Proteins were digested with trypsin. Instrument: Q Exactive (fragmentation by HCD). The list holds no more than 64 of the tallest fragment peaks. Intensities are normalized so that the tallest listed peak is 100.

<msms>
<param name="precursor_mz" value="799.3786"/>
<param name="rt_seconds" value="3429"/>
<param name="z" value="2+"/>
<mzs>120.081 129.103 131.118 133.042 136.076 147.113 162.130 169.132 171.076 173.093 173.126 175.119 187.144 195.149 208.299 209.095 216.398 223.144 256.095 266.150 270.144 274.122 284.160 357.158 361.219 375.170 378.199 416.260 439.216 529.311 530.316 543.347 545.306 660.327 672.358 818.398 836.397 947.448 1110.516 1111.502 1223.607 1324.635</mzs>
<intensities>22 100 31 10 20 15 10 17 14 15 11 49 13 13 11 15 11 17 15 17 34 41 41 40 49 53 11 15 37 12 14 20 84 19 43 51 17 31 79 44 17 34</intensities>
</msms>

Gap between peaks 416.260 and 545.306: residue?
The step is 129.046; glutamate (E) has residue mass 129.043 and matches it.

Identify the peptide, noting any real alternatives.
IC[Carbamidomethyl]TIYEGTN[Deamidated]EIQR (prob. 99%)

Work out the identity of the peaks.
C(cam) immonium 133.04, Y immonium 136.08, y1 175.12, b2 274.12, b3-H2O 357.16, b3 375.17, internal TIY 378.20, y3 416.26, y4 545.31, y5 660.33, y7 818.40, y8 947.45, y9 1110.52, y10 1223.61, y11 1324.64

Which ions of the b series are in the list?
b2 and b3.

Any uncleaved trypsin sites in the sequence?
Zero missed sites.

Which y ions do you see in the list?
y1, y3, y4, y5, y7, y8, y9, y10 and y11.